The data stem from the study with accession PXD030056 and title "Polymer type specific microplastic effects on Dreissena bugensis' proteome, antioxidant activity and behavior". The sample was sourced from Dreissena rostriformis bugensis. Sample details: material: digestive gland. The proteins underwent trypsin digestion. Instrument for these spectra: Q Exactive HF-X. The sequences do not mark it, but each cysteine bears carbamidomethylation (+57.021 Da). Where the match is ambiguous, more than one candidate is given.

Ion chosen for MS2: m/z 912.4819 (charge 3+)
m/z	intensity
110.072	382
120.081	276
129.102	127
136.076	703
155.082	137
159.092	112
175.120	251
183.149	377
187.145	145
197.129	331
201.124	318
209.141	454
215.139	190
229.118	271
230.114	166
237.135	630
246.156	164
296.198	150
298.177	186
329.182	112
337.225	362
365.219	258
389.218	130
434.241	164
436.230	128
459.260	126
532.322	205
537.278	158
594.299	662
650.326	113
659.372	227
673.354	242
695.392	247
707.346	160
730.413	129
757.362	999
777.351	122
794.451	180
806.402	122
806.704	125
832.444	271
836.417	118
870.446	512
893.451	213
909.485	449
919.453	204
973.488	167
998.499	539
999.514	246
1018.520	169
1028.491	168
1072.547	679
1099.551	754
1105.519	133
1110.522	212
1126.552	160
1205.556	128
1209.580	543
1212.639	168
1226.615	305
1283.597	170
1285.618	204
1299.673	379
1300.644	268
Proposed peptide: HVPVVYVDYPGPISLTQIYGTFNR
Est. probability: 99%
Formula: C129H191N31O35; Error: +4.4 ppm; Explained intensity: 66%; Bonds covered: 17 of 23; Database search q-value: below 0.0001; Source protein: Dynein heavy chain, cytoplasmic (DPMN_093307, A0A9D4R1R3); Residues: 2724-2747
Explained peaks:
175.120,y1
436.230,y3
537.278,y4
594.299,y5
757.362,y6
870.446,y7
998.499,y8
1099.551,y9
1212.639,y10
1299.673,y11
832.444,y15++
237.135,b2
532.322,b5
695.392,b6
794.451,b7
909.485,b8
1072.547,b9
1226.615,b11
209.141,a2
155.082,internal PG
187.145,internal LT-CO
197.129,internal VP
201.124,internal IS
215.139,internal LT
230.114,internal TQ
296.198,internal VPV
298.177,internal PIS
365.219,internal PGPI
459.260,internal PVVY
673.354,internal PVVYVD
110.072,imm(H)
120.081,imm(F)
136.076,imm(Y)